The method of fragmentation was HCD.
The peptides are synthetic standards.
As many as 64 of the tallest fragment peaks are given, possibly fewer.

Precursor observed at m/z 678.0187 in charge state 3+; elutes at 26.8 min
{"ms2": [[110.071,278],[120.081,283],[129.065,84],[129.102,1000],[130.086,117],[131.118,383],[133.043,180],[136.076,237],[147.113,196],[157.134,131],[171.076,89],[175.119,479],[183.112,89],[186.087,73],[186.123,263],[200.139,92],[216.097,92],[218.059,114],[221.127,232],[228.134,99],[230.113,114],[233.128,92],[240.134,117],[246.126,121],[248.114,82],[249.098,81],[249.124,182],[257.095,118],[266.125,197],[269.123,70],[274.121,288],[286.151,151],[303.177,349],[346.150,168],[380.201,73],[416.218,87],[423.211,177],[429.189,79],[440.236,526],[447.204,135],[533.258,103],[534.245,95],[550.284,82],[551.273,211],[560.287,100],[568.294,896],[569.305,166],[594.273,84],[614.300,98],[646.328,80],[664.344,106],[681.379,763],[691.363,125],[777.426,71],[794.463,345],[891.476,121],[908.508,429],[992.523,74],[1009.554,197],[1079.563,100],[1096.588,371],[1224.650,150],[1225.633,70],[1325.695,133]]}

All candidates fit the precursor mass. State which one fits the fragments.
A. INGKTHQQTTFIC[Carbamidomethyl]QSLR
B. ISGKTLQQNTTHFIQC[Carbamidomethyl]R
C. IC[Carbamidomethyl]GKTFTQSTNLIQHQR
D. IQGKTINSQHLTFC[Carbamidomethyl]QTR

C
Matched b and y ions stand at 2 for A, 1 for B, 13 for C and 1 for D.

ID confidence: 99%
Fragment matches:
175.119 → y1 +R
303.177 → y2 +Q
440.236 → y3 +H
568.294 → y4 +Q
681.379 → y5 +I
794.463 → y6 +L
908.508 → y7 +N
1009.554 → y8 +T
1096.588 → y9 +S
1224.650 → y10 +Q
1325.695 → y11 +T
274.121 → b2 +IC[Carbamidomethyl]
560.287 → b5 +GKT
286.151 → y2-NH3
423.211 → y3-NH3
550.284 → y4-H2O
551.273 → y4-NH3
891.476 → y7-NH3
992.523 → y8-NH3
1079.563 → y9-NH3
246.126 → a2
186.123 → GK internal
200.139 → NL-CO internal
216.097 → QS internal
218.059 → C[Carbamidomethyl]G internal
221.127 → TF-CO internal
228.134 → NL internal
230.113 → TQ internal
249.124 → TF internal
266.125 → QH internal
447.204 → C[Carbamidomethyl]GKT internal
110.071 → H immonium
120.081 → F immonium
133.043 → C(cam) immonium